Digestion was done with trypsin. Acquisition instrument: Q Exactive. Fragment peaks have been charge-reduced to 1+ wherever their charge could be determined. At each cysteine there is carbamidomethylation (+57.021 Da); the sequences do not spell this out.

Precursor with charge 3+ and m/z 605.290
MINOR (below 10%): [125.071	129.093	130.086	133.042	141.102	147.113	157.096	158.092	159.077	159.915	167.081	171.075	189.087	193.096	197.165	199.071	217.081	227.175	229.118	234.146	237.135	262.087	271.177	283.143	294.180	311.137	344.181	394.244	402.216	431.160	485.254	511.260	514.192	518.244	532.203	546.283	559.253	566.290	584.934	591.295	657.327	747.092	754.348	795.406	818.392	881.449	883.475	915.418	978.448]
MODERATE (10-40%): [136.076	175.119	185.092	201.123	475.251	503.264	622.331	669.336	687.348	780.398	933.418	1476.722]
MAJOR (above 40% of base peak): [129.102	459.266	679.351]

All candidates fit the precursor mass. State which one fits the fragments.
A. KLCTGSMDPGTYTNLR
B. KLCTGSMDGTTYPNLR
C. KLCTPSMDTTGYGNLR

Candidate C, KLCTPSMDTTGYGNLR. How many b and y ions does each candidate match? 3 for A, 3 for B and 12 for C.

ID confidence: 99%
Identified fragments:
- 133.042: imm. C(cam)
- 136.076: imm. Y
- 157.096: int. PS-CO
- 158.092: y(1)-NH3
- 159.077: int. TG
- 167.081: int. PS-H2O
- 175.119: y(1)
- 185.092: int. PS
- 189.087: int. DT-CO
- 193.096: b(3)-NH3^2
- 199.071: int. DT-H2O
- 217.081: int. DT
- 262.087: int. CT
- 271.177: y(2)-NH3
- 344.181: b(6)^2
- 402.216: b(3)
- 431.160: int. PSMD
- 459.266: y(4)
- 485.254: b(4)-H2O
- 503.264: b(4)
- 532.203: int. PSMDT
- 559.253: b(10)-H2O^2
- 622.331: y(5)
- 669.336: b(6)-H2O
- 679.351: y(6)
- 687.348: b(6)
- 780.398: y(7)
- 818.392: b(7)
- 881.449: y(8)
- 933.418: b(8)